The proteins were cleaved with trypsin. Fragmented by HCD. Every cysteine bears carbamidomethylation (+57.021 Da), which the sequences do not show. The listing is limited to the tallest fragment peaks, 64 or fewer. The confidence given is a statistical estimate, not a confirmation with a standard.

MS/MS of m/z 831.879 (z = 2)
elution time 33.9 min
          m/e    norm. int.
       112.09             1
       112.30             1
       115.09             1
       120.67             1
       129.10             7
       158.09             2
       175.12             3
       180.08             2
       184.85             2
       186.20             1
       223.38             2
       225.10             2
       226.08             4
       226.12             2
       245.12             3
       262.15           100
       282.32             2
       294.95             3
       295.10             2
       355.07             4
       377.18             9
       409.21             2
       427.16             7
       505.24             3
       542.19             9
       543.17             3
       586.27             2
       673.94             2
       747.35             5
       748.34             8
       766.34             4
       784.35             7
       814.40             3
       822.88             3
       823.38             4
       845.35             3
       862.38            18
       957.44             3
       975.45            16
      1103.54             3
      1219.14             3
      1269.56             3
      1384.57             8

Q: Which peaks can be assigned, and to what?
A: y2 at 262.15; y7 at 862.38; y8 at 975.45; y3 at 377.18; b5-H2O at 542.19; y6 at 748.34; b12-NH3 at 1384.57; b7-NH3 at 784.35; b4-H2O at 427.16; b2-NH3 at 226.08; parent-NH3^2 at 823.38; b5-NH3 at 543.17; y1 at 175.12; y8-H2O at 957.44; parent-H2O^2 at 822.88; b11-NH3 at 1269.56; y9 at 1103.54; y2-NH3 at 245.12; y7-NH3 at 845.35; y4 at 505.24; y1-NH3 at 158.09; b2-H2O at 225.10; immonium R-NH3 at 112.09

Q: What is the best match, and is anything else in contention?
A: QNSDDKLNGWQN[Deamidated]SR
Probability: 0.99